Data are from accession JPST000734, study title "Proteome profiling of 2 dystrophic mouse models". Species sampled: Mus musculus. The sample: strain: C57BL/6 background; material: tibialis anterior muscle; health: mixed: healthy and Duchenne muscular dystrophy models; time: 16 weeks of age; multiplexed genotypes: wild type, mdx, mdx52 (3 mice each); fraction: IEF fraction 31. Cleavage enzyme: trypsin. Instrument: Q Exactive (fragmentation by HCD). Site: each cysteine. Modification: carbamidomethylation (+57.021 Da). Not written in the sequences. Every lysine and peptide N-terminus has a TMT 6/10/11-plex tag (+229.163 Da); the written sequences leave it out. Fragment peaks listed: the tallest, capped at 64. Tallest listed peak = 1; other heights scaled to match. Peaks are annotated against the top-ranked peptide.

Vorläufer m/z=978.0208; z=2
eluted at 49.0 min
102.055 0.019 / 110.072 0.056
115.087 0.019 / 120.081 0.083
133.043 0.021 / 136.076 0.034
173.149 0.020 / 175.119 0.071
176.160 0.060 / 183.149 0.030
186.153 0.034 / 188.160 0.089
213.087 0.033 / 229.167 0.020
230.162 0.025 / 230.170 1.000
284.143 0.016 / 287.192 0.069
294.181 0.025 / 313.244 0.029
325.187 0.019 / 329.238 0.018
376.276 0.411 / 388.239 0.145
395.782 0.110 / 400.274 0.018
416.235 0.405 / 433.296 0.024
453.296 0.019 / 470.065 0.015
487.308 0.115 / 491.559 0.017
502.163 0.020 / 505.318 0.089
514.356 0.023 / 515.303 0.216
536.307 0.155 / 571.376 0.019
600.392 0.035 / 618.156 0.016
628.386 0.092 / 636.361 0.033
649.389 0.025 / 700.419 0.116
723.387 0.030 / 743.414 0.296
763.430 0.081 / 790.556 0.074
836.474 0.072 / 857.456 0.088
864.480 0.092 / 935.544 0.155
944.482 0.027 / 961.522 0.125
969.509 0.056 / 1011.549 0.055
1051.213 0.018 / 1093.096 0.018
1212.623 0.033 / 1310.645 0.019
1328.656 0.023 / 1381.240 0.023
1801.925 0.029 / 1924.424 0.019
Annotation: {"y1": 376.276, "y2": 536.307, "y3": 649.389, "y5": 763.430, "y6": 864.480, "y7": 1011.549, "y9": 1212.623, "b1": 287.192, "b2": 416.235, "b3": 515.303, "b4": 628.386, "b5": 743.414, "b6": 857.456, "b7": 944.482, "a2": 388.239, "a3": 487.308, "a4": 600.392, "parent-NH3(2+)": 969.509, "Imm-E": 102.055, "Imm-F": 120.081, "Imm-C(cam)": 133.043, "intact tag": 230.170}
Interpretation: GEVLDNSFTGGICK
ID confidence: 99%
Alternatives: -
Mods: only the fixed ones
Elemental formula: C79[13C]8H141N19[15N]2O27S
Share of listed intensity explained: 67%
Protein's organism: Mus musculus
Precursor neutral mass: 1954.027 Da
Residues the ladder does not order: none